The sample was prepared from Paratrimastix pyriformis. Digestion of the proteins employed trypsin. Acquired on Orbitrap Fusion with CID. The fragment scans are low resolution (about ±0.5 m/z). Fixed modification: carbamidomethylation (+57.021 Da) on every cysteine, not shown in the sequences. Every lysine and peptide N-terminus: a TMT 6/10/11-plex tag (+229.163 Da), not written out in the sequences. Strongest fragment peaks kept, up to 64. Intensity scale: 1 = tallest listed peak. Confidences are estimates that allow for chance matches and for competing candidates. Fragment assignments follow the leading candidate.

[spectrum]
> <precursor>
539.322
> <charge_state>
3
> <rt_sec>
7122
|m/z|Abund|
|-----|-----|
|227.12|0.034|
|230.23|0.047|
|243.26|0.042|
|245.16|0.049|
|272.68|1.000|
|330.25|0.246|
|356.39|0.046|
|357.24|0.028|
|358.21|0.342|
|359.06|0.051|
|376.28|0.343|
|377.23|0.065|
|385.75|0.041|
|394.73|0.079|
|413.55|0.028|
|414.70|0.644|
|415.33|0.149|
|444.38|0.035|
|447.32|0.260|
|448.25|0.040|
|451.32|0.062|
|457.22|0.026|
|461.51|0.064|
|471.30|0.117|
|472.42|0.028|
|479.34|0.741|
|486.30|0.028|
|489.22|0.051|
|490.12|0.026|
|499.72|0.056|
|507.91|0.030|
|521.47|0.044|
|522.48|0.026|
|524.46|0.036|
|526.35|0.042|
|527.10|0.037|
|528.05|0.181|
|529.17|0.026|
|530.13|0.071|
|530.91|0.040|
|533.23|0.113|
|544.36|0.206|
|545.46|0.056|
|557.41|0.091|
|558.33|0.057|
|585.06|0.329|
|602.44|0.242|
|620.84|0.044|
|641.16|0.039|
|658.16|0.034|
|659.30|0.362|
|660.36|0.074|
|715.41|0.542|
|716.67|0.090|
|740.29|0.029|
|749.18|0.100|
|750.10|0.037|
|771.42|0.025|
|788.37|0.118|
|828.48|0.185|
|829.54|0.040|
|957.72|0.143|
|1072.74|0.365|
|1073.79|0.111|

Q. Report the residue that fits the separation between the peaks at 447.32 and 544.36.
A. The spacing of 97.04 matches proline (P), whose residue mass is 97.05.

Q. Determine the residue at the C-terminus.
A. Lysine, K.

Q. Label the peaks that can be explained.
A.
y1 +K: 376.28
y2 +A: 447.32
y3 +P: 544.36
y3(2+): 272.68
y4 +D: 659.30
y4(2+): 330.25
y5 +E: 788.37
y5(2+): 394.73
y6(2+) +L: 451.32
y7(2+) +L: 507.91
b3 +MGA: 489.22
b4 +I: 602.44
b5 +L: 715.41
b6 +L: 828.48
b6(2+): 414.70
b7 +E: 957.72
b7(2+): 479.34
b8 +D: 1072.74
b9(2+) +P: 585.06
b10(2+) +A: 620.84
y3-18: 526.35
b3-18: 471.30
b8-18(2+): 528.05
b5(2+) or y1-18: 358.21
precursor-18(3+): 533.23
y1 iso1: 377.23
y2 iso1: 448.25
b3-18 iso1: 472.42
y3 iso1: 545.46
y4 iso1: 660.36
b6 iso1: 829.54
b8 iso1: 1073.79

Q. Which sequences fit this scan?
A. MGAILLEDPAK, almost certain